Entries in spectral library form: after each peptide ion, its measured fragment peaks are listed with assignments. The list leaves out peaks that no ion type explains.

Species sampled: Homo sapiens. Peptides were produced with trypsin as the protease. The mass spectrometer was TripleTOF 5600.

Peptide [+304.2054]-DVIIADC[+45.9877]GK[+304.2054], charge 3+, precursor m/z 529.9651
-----
305.21,2698 [cleaved tag];
420.24,10000 [b1];
451.32,9932 [y1];
508.34,5439 [y2];
519.31,7993 [b2];
604.40,1722 [a3];
632.39,9775 [b3];
657.33,1992 [y3];
745.47,2656 [b4];
772.36,1422 [y4];
931.53,1138 [b6]
-----
Confidence: near certain

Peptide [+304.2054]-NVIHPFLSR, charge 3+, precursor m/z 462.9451
-----
110.07,6929 [immonium H];
112.09,402 [immonium R-NH3];
158.09,872 [y1-NH3];
175.12,1471 [y1];
201.12,235 [LS internal];
233.17,359 [FL-CO internal];
235.12,436 [HP internal];
244.14,191 [y2-H2O];
245.13,2815 [y2-NH3];
261.16,191 [FL internal];
262.15,276 [y2];
305.21,487 [cleaved tag];
358.21,988 [y3-NH3];
375.24,1245 [y3];
391.26,604 [a1];
419.25,10000 [b1];
490.33,2094 [a2];
518.32,6240 [b2];
522.31,1965 [y4];
601.34,213 [y5-H2O];
602.33,616 [y5-NH3];
603.41,516 [a3];
614.39,192 [b3-NH3];
619.36,6899 [y5];
631.41,2656 [b3];
738.41,149 [y6-H2O];
740.48,127 [a4];
756.42,1133 [y6];
768.46,624 [b4];
869.51,212 [y7]
-----
Confidence: near certain

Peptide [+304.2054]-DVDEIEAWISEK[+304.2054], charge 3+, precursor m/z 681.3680
-----
102.05,424 [immonium E];
159.09,10000 [immonium W];
420.23,2076 [b1];
451.32,3315 [y1];
491.31,331 [a2];
519.30,916 [y6++];
580.36,972 [y2];
634.33,1915 [b3];
667.39,4844 [y3];
735.38,363 [a4];
763.37,4353 [b4];
780.46,1337 [y4];
876.46,1515 [b5];
966.56,339 [y5];
987.48,242 [b6-H2O];
1005.51,2365 [b6];
1058.50,182 [b7-H2O];
1076.53,3533 [b7];
1262.61,303 [b8];
1262.71,121 [y8-NH3]
-----
Confidence: near certain

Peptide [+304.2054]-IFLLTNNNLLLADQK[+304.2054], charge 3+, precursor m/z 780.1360
-----
343.13,1426 [NNN internal];
418.30,10000 [b1];
537.37,1426 [a2];
565.37,7129 [b2];
579.36,4280 [y2];
678.44,6899 [b3];
694.40,5347 [y3];
765.44,5347 [y4];
791.53,5386 [b4];
874.55,1071 [b5-H2O];
878.52,3799 [y5];
892.57,1069 [b5];
991.62,713 [y6];
1006.62,1069 [b6];
1104.68,713 [y7];
1120.66,713 [b7];
1234.71,2495 [b8];
1330.74,713 [b9-NH3]
-----
Confidence: near certain

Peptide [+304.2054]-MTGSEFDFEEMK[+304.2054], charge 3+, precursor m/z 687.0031
-----
305.22,1877 [cleaved tag];
436.25,4695 [b1];
451.32,10000 [y1];
582.36,7041 [y2];
681.34,1407 [precursor-NH3+++];
711.41,4158 [y3];
810.40,4224 [b5];
957.46,1407 [b6];
1072.50,575 [b7];
1219.58,1407 [b8]
-----
Confidence: near certain